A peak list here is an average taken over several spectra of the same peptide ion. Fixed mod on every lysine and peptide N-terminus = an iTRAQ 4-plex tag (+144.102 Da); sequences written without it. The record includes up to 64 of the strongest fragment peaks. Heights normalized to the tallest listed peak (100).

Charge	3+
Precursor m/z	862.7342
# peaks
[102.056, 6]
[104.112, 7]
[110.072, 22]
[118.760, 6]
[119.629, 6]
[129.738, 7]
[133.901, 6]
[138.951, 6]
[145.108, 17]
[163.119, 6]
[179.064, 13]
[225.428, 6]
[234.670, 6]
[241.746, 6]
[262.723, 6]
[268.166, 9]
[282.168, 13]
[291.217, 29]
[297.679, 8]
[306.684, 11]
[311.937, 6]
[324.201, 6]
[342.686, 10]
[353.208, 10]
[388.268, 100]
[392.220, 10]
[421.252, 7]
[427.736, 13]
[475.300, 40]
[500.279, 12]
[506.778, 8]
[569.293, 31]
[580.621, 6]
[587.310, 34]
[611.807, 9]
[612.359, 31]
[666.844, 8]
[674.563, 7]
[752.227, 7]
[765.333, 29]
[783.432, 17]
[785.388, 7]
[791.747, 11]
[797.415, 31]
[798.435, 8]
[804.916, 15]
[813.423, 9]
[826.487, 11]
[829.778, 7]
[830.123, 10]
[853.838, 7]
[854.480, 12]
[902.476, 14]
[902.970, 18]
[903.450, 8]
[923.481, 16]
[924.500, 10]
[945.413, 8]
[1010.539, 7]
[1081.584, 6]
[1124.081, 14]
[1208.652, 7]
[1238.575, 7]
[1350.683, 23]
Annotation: y1 (291.217) | y2 (388.268) | y3 (475.300) | y4 (612.359) | y4²⁺ (306.684) | y6 (826.487) | y8²⁺ (506.778) | b1 (282.168) | b2 (353.208) | b3 (500.279) | b4 (587.310) | b5²⁺ (342.686) | b6 (783.432) | b6²⁺ (392.220) | b7 (854.480) | b7²⁺ (427.736) | y4-H2O²⁺ (297.679) | y9-H3PO4 (1081.584) | b4-H2O (569.293) | b8-H2O (923.481) | int(PVA) (268.166) | imm E (102.056) | imm H (110.072) | cleaved tag (145.108) | b8-H2O+i (924.500)
ID: HAFSPVASVES[+79.9663]AS[+79.9663]GETLHSPK
Confidence in the match: low
Close rivals: HAFSPVAS[+79.9663]VESAS[+79.9663]GETLHSPK (very low); HAFSPVAS[+79.9663]VES[+79.9663]ASGETLHSPK (very low)
Localization is not certain.
Species: Mus musculus

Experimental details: The sample was prepared from Mus musculus. Spectra were acquired by HCD fragmentation.